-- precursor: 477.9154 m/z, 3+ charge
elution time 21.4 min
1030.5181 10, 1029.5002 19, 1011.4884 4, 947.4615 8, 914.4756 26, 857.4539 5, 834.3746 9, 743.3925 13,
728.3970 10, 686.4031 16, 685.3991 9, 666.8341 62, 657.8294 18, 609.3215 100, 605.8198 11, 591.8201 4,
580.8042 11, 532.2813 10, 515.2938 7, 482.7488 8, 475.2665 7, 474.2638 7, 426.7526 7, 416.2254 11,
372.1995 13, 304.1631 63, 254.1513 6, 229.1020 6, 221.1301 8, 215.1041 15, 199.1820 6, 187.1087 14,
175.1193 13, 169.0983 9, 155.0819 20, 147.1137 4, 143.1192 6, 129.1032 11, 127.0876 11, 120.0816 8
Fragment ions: [(120.08, "imm F"), (127.09, "int GP-CO"), (155.08, "int GP"), (175.12, "y1"), (187.11, "a2"), (215.10, "b2"), (254.15, "int GPV"), (304.16, "y2"), (482.75, "y7(2+)"), (532.28, "y8(2+)"), (580.80, "y9(2+)"), (609.32, "y10(2+)"), (657.83, "y11-H2O(2+)"), (666.83, "y11(2+)"), (728.40, "b7"), (834.37, "y6-NH3"), (947.46, "y7-NH3")]
What it could be:
1) VDGPVIFREDER	high, 99%
Modified residues: none | Chemical formula: C62H98N18O21 | Error: +6.3 ppm | Protein match: Branched-chain-amino-acid aminotransferase (ilvE, A0A1M6E5K7) | Precursor neutral mass: 1430.724 Da | Order not shown by the fragments: I6-F7, R8-D10

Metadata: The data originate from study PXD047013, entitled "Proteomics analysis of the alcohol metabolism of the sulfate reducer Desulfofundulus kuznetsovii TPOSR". Material from Desulfofundulus sp. TPOSR was analysed. Proteins were digested with trypsin. The fragmentation method was HCD, and the measurements were made on Orbitrap Exploris 480.